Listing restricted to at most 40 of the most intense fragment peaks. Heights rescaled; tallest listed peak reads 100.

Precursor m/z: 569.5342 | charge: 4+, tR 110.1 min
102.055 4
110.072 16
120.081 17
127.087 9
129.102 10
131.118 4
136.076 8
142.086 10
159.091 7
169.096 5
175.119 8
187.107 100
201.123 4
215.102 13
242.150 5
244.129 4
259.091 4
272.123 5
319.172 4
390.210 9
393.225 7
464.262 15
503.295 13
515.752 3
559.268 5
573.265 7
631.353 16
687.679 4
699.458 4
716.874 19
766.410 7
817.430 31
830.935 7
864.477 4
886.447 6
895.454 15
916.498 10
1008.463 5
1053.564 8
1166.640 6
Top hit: DVDGVEEVHELHVWQLAGSR (confidence 0.99)
PTMs: none | Molecular formula: C99H151N29O33 | Calculated mass: 2274.1029 Da | Bonds covered: 14 of 19 | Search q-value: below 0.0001 | Protein: Proton-coupled zinc antiporter SLC30A1 (Slc30a1, Q60738) | Position in protein: 357-376 | Organism: Mus musculus | Order not fixed by the main ion series: D1-V2, D3-V5, H9-E10, G18-S19
What each peak is: 102.06 -> immonium E, 110.07 -> immonium H, 159.09 -> immonium W, 175.12 -> y1, 187.11 -> a2, 215.10 -> b2, 242.15 -> int(QL), 259.09 -> int(EE), 272.12 -> int(VDG), 319.17 -> y3, 390.21 -> y4, 503.30 -> y5, 631.35 -> y6, 687.68 -> y18^3+, 716.87 -> y12^2+, 766.41 -> y13^2+, 817.43 -> y7, 830.94 -> y14^2+, 886.45 -> y15-H2O^2+, 895.45 -> y15^2+, 916.50 -> y8, 1053.56 -> y9, 1166.64 -> y10

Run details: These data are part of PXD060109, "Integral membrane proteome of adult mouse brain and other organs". Sample species: Mus musculus. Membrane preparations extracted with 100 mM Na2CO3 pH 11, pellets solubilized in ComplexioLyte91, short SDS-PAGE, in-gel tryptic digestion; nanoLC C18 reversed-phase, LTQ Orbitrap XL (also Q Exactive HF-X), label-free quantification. Conditions of this sample: genotype: wild type; material: spleen; extract: integral membrane fraction (carbonate-extracted); time: adult. Proteolysis: trypsin.